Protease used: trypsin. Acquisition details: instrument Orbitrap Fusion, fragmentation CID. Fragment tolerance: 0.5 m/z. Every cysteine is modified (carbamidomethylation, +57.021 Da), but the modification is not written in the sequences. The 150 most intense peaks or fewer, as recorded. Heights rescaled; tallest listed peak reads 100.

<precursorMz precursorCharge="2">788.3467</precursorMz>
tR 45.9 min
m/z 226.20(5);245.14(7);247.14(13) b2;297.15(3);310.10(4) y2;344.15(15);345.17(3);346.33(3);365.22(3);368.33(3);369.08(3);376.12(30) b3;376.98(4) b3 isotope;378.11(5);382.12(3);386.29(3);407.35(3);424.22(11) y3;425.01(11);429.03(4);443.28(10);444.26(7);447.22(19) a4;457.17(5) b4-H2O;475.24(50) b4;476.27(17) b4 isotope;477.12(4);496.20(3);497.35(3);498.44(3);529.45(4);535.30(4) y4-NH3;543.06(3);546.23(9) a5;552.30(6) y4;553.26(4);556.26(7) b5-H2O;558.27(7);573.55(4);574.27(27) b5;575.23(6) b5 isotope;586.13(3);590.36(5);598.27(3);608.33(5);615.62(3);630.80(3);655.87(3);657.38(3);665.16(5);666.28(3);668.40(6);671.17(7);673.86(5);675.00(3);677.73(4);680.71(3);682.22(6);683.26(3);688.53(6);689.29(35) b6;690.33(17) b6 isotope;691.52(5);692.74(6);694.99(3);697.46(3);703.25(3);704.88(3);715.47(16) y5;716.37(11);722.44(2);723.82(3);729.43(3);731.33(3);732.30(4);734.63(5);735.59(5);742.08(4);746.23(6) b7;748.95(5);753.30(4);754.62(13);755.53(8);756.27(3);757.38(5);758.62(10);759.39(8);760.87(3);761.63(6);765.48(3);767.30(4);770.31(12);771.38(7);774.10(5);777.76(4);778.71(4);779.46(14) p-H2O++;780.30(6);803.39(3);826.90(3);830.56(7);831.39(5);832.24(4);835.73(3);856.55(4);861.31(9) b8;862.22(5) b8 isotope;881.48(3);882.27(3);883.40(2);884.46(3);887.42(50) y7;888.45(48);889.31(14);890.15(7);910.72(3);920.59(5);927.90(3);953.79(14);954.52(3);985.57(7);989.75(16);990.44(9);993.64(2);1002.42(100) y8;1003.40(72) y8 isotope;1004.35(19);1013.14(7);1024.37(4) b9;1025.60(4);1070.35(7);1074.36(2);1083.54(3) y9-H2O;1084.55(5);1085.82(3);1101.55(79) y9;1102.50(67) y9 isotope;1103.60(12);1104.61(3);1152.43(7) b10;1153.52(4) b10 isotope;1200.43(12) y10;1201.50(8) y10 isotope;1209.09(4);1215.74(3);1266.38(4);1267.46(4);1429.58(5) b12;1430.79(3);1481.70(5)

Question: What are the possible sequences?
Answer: MDEVVDGDYQNYK
Match probability: 99%